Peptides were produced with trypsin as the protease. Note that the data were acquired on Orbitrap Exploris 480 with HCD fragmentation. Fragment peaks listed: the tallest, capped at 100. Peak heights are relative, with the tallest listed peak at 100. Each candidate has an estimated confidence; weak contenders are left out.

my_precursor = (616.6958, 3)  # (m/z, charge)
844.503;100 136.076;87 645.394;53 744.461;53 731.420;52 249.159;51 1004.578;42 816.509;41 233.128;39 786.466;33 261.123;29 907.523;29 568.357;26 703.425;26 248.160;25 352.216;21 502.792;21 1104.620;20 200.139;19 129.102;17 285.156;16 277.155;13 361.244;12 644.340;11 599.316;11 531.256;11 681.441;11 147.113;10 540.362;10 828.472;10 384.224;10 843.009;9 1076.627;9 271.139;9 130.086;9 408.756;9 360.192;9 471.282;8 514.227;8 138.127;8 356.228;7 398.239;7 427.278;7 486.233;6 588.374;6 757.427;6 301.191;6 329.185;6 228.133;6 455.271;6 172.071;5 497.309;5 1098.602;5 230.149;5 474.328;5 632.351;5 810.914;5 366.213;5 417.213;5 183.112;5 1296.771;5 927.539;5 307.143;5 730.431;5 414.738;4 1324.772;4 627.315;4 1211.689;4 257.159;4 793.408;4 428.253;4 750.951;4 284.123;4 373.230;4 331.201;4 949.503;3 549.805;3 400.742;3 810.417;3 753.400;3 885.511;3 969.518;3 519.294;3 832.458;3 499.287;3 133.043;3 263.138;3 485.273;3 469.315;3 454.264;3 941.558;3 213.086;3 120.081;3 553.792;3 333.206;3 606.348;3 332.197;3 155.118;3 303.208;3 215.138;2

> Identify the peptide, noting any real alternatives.
YLAARGVLPYVGNLITK (0.99)

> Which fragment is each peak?
844.50 (b8), 136.08 (Y immonium), 645.39 (y6), 744.46 (y7), 731.42 (b7), 249.16 (a2), 1004.58 (y9), 816.51 (a8), 233.13 (int. PY-CO), 786.47 (y15(2+)), 261.12 (int. PY), 907.52 (y8), 703.43 (a7), 248.16 (y2), 502.79 (y9(2+)), 1104.62 (b10), 200.14 (int. NL-CO), 129.10 (y1-H2O), 285.16 (int. GNL), 277.16 (b2), 361.24 (y3), 644.34 (int. PYVGNL), 531.26 (int. PYVGN), 147.11 (y1), 384.22 (int. VGNL), 843.01 (y16(2+)), 1076.63 (a10), 271.14 (int. VGN), 130.09 (y1-NH3), 360.19 (int. PYV), 471.28 (b9(2+)), 398.24 (int. GNLI), 588.37 (y5), 228.13 (int. NL), 172.07 (int. GN), 230.15 (y2-H2O), 474.33 (y4), 632.35 (b6), 366.21 (b7(2+)), 417.21 (int. PYVG), 750.95 (y14(2+)), 263.14 (int. YV), 454.26 (y8(2+)), 941.56 (b9), 215.14 (int. IT)

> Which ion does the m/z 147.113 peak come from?
The peak at m/z 147.113 is assigned to y1, which represents the last residue (K), charge 1+.

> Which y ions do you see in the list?
y1, y2, y3, y4, y5, y6, y7, y8, y9, y14, y15 and y16.

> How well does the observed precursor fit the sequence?
The error is -0.7 ppm, given a calculated m/z of 616.6962.

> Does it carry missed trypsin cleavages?
Yes, 1: after R5.